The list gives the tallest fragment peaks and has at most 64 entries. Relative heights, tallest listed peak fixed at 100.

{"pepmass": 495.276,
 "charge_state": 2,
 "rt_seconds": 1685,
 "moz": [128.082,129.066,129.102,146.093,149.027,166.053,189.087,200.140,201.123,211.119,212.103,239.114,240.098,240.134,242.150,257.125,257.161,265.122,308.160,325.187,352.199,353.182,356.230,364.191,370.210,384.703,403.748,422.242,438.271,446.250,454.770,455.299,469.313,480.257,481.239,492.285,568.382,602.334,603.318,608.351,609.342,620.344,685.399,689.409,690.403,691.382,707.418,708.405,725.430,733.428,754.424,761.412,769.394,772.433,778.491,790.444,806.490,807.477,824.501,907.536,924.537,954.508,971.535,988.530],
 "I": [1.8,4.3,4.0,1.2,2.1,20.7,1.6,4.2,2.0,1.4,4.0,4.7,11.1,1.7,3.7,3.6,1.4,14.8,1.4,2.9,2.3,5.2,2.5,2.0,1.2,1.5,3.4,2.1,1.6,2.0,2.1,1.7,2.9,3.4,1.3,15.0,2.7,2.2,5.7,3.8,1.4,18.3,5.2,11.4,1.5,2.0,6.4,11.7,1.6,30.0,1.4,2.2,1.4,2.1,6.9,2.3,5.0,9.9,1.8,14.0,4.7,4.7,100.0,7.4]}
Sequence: QQIQKVVM(+15.99), near certain, 99%
Formula: C42H76N12O13S
Matched intensity: 48%
Backbone bonds with an ion: 6 of 7
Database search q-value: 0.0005
Organism: Homo sapiens
Measured neutral mass: 988.537 Da
Residues whose order the peaks leave open: none
Fragment annotation:
166.053: y1
265.122: y2
364.191: y3
492.285: y4
620.344: y5
733.428: y6
257.125: b2
370.210: b3
725.430: b6
824.501: b7
201.123: y2-CH4SO
603.318: y5-NH3
239.114: b2-H2O
240.098: b2-NH3
352.199: b3-H2O
353.182: b3-NH3
480.257: b4-H2O
481.239: b4-NH3
608.351: b5-H2O
609.342: b5-NH3
707.418: b6-H2O
708.405: b6-NH3
806.490: b7-H2O
807.477: b7-NH3
403.748: b7-H2O 2+
242.150: int(QI)
257.161: int(QK)
356.230: int(QKV)
455.299: int(QKVV)
469.313: int(IQKV)

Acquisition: The sample under study is from Homo sapiens. The sample: material: primary tumor tissue (colon); clinical group: colorectal signet ring cell carcinoma; extract: HLA class I peptides (W6/32 immunoprecipitation). The peptides under study were measured in the absence of a protease digestion step. Run on Orbitrap Ascend.